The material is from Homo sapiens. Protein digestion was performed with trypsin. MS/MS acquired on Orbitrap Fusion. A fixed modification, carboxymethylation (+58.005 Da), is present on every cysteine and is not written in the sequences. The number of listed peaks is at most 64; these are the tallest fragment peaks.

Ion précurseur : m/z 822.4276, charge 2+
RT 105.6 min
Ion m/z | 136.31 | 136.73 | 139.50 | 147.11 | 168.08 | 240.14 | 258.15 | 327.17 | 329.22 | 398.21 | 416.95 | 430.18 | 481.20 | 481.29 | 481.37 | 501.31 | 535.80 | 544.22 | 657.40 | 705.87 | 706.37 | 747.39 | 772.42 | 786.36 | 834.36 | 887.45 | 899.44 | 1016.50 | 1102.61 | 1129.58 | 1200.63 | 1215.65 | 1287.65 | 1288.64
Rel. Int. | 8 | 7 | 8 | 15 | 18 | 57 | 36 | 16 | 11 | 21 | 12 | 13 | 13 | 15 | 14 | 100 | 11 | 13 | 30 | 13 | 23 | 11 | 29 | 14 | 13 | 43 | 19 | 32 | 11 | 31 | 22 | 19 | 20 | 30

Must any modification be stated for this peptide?
Yes, the peptide has deamidation on N10.

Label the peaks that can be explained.
ion	m/z
y1	147.11
y5	501.31
y7	657.40
y8	772.42
y9	887.45
y10	1016.50
y11	1129.58
y12	1200.63
y13	1287.65
b3	258.15
b3-H2O	240.14
y13 iso1	1288.64

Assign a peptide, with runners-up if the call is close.
GSLVSALEDN[Deamidated]GVPTGVK (99%)

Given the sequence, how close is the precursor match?
From the calculated m/z, 822.4280, an error of -0.4 ppm follows.

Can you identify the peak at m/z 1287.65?
m/z 1287.65 is labelled y13, which refers to the last 13 residues (SALEDNGVPTGVK), charge 1+.

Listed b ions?
b3.

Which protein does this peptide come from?
Pleckstrin-2 (PLEK2, Q9NYT0), residues 298 to 314.